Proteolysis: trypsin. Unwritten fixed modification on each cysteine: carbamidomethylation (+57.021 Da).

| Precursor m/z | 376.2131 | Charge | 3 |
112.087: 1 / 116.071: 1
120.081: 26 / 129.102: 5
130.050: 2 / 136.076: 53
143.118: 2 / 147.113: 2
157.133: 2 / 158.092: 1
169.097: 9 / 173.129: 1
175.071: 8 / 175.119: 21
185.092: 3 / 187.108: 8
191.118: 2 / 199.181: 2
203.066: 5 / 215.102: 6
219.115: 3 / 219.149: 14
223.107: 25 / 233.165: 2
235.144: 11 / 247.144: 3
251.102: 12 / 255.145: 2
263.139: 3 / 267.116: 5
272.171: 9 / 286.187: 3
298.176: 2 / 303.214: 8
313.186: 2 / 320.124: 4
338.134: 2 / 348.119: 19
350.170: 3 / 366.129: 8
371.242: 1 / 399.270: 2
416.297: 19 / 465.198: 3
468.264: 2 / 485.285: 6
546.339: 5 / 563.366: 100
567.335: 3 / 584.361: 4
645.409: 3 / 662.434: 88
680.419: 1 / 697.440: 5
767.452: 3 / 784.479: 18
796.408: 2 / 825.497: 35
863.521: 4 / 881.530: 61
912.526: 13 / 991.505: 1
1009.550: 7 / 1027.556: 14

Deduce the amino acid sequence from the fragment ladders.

In neutral form, the 3+ precursor at m/z 376.2131 has a mass of 1125.617 Da.

y ladder as read from the C-terminus, with water plus a proton (19.018) as the base:
y1 175.119: +156.101 = R
y2 303.214: +128.095 = K
y3 416.297: +113.083 = L/I
y4 563.366: +147.069 = F
y5 662.434: +99.068 = V
y6 825.497: +163.063 = Y
y7 912.526: +87.029 = S
y8 1027.556: +115.030 = D
MH+ - last y ion: 99.07 = V

Here is the b series, read from the N-terminus and starting from a proton (1.007):
b2 215.102: +214.095 = a mass that would fit D + V
b4 465.198: +250.096 = a mass that would fit S + Y

Peptide matched to the spectrum: VDSYVFLKR, computed mass 1125.618 Da. Caveat: nothing in these steps tells L from I.

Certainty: 99%
Ion assignments: {"y1": 175.119, "y2": 303.214, "y3": 416.297, "y4": 563.366, "y5": 662.434, "y6": 825.497, "y7": 912.526, "y8": 1027.556, "b2": 215.102, "b4": 465.198, "y1-NH3": 158.092, "y2-NH3": 286.187, "y3-NH3": 399.270, "y4-NH3": 546.339, "y5-NH3": 645.409, "y8-H2O": 1009.550, "a2": 187.108, "DS-CO internal": 175.071, "DS internal": 203.066, "VF-CO internal": 219.149, "SY-CO internal": 223.107, "YV-CO internal": 235.144, "VF internal": 247.144, "SY internal": 251.102, "YV internal": 263.139, "DSY-H2O internal": 348.119, "SYV internal": 350.170, "DSY internal": 366.129, "R-NH3 immonium": 112.087, "F immonium": 120.081, "Y immonium": 136.076}